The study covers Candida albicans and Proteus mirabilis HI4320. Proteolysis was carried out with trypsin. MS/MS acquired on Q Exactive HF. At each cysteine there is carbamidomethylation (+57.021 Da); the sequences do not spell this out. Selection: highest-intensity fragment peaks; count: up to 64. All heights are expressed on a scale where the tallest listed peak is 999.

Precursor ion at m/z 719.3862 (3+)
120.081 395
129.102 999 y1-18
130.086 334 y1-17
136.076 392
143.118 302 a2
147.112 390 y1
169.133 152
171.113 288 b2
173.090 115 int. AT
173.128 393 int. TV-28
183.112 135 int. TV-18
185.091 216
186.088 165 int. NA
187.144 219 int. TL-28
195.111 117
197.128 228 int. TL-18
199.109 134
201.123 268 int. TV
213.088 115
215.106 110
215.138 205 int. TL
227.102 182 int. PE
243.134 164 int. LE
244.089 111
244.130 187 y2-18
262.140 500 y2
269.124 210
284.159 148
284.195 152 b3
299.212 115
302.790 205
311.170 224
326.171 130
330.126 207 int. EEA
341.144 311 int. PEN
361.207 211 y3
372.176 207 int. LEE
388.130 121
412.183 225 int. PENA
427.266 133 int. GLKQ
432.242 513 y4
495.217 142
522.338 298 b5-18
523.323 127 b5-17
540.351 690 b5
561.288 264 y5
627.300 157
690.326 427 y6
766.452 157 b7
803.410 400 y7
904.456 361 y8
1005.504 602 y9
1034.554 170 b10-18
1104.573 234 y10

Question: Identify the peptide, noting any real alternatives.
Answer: LGLKQPENATVTTLEEAVDK
Confidence: high

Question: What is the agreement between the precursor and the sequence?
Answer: Since the calculated m/z is 719.3864, the error works out to -0.2 ppm.

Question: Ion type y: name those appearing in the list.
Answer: y1, y2, y3, y4, y5, y6, y7, y8, y9 and y10.

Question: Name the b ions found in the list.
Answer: b2, b3, b5 and b7.

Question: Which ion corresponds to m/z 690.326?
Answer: m/z 690.326 is y6: the last 6 residues (EEAVDK), charge 1+.